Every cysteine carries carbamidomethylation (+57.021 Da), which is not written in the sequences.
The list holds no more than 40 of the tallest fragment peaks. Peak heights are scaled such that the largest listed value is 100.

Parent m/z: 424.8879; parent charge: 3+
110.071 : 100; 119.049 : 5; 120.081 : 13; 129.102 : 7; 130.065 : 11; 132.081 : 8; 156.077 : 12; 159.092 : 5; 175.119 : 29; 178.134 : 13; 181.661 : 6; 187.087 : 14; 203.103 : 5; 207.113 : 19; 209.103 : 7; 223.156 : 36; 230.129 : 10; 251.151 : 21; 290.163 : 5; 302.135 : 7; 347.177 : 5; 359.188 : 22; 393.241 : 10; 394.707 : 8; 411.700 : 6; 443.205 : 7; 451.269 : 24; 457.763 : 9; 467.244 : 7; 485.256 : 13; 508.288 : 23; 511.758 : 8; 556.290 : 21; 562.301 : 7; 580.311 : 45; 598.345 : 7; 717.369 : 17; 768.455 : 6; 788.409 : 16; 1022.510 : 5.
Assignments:
175.119 → y1 +R
451.269 → y3 +YL
580.311 → y4 +E
717.369 → y5 +H
359.188 → y5 2+
788.409 → y6 +A
394.707 → y6 2+
1022.510 → y8 +SF
511.758 → y8 2+
251.151 → b2 +HI
485.256 → b4 +SF
556.290 → b5 +A
347.177 → b6 2+ +H
411.700 → b7 2+ +E
562.301 → y4-H2O
467.244 → b4-H2O
223.156 → a2
209.103 → int. AH
443.205 → int. SFAH
110.071 → immonium H
120.081 → immonium F
Possible sequences:
* HISFAHEYLR | 0.99
Elemental formula: C59H85N17O15 | Theoretical neutral mass: 1271.6411 Da | Precursor mass error: +0.6 ppm | Organism: Mycobacterium tuberculosis | Order not fixed by the main ion series: H1-I2, S3-F4, Y8-L9

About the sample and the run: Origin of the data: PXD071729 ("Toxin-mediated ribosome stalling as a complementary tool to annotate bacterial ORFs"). Sample origin: Mycobacterium tuberculosis H37Rv. Proteolysis was carried out with trypsin. MS instrument: Orbitrap Eclipse.